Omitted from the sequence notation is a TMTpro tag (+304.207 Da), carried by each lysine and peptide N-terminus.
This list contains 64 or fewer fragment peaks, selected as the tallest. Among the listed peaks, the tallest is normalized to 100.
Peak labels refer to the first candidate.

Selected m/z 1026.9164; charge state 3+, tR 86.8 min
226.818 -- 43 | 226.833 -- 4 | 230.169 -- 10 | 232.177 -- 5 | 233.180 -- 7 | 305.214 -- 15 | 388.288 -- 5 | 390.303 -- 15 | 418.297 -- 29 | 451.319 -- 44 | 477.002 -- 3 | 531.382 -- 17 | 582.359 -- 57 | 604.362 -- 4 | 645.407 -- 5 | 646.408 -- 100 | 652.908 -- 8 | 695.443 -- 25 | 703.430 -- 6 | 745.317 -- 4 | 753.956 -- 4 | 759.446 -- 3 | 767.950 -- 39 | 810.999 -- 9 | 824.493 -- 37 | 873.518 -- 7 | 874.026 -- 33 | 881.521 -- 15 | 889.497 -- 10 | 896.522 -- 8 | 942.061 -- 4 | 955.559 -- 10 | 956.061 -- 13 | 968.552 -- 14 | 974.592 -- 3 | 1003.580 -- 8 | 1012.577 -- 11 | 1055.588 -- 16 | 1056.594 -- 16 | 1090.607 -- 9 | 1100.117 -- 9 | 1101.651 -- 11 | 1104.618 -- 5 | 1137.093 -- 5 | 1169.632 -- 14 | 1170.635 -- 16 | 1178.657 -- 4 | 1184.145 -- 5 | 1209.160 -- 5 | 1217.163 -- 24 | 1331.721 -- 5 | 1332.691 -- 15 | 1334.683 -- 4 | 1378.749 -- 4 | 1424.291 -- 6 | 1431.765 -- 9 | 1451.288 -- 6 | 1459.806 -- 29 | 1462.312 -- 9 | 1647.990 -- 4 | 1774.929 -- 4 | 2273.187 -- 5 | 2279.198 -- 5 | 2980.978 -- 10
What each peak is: y1 +K (451.319), y2 +M (582.359), y3 +I (695.443), y4 +W (881.521), y5 +S (968.552), y6 +S (1055.588), y7 +N (1169.632), y8 +Y (1332.691), y9 +V (1431.765), y12 +TEI (1774.929), y15++ +PEK (1217.163), b1 +I (418.297), b2 +L (531.382), b3 +D (646.408), b6++ +PEK (652.908), b7++ +T (703.430), b8++ +E (767.950), b9 +I (1647.990), b9++ (824.493), b10++ +V (874.026), b11++ +Y (955.559), b12++ +N (1012.577), b12-H2O++ (1003.580), b14-H2O++ (1090.607), b15-NH3++ (1184.145), a1 (390.303), int. PEKTE (889.497), whole tag (305.214), b11++ isotope (956.061), y6 isotope (1056.594), y7 isotope (1170.635)
Peptide candidates: {"ILDPEKTEIVYNSSWIMK": "confident, 99%"}
Elemental formula: C123[13C]21H231N25[15N]6O39S
Theoretical neutral mass: 3077.7293 Da
Error: -0.6 ppm
Share of listed intensity explained: 72%
Cleavages seen: 15 of 17
Protein: Tyrosine--tRNA ligase (tyrS, Q6MNQ2)
Protein positions: 115-132
Taxon: Bdellovibrio bacteriovorus
Residues whose order the peaks leave open: P4-K6

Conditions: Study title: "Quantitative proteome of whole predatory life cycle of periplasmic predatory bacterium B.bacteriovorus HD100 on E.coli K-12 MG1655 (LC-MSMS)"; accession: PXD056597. Sample: Bdellovibrio bacteriovorus HD100. Experimental condition: strain: HD100 and K-12 MG1655; material: cell pellet; genotype: wild type; medium: Ca/HEPES buffer. Protein digestion was performed with trypsin. MS used: Orbitrap Fusion Lumos.